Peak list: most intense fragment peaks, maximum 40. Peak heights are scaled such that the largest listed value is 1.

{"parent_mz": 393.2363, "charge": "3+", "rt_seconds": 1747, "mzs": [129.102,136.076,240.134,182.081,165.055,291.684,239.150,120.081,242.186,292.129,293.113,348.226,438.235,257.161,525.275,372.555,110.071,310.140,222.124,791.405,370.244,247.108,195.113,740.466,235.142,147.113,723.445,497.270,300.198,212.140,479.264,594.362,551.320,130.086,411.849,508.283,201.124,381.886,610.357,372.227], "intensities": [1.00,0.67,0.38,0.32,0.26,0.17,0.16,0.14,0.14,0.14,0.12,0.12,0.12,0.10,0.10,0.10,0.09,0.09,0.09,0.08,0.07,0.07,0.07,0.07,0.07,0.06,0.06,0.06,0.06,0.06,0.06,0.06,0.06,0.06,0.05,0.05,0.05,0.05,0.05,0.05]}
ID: KQKELLKQY (firm, 99%)
PTMs: none
Chemical formula: C54H92N14O15
Theoretical neutral mass: 1176.6867 Da
Mass error: +0.3 ppm
Intensity explained: 50%
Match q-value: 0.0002
Measured neutral mass: 1176.687 Da
Order not shown by the fragments: K1-Q2, K3-L5
Peaks accounted for: b2-H2O^2 120.081, immonium Y 136.076, y1 182.081, b2-H2O 239.150, b2-NH3 240.134, int LK 242.186, b2 257.161, y2-H2O 292.129, y2-NH3 293.113, y2 310.140, int LKQ 370.244, y3 438.235, b4-NH3 497.270, y4 551.320, b5-NH3 610.357, b6-NH3 723.445, b6 740.466

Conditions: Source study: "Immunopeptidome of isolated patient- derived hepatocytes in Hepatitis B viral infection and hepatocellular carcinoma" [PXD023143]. The analysed material came from Homo sapiens. Recorded for this sample: extract: HLA-I bound peptides (immunoprecipitation). The workflow contained no protease digestion step. Data were collected with HCD fragmentation on Orbitrap Fusion Lumos.